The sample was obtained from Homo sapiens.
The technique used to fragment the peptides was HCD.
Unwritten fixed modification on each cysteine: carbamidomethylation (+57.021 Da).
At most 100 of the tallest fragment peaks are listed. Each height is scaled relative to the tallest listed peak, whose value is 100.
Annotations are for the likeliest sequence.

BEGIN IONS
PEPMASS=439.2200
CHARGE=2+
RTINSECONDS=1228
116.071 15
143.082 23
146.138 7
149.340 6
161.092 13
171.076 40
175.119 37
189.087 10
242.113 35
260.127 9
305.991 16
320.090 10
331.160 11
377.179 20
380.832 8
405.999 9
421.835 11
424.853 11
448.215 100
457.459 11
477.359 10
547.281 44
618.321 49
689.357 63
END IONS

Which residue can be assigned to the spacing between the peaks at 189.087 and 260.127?
For a gap of 71.040, the match is alanine (A), with residue mass 71.037.

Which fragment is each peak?
143.08  internal-AA
161.09  a2
171.08  b2-H2O
175.12  y1
189.09  b2
242.11  b3-H2O
260.13  b3
331.16  b4
377.18  y3
448.22  y4
547.28  y5
618.32  y6
689.36  y7

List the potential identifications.
STAAVASDR
Probability: 90%

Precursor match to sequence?
Error -5.3 ppm vs. calculated m/z 439.2223.

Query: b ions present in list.
b2, b3 and b4.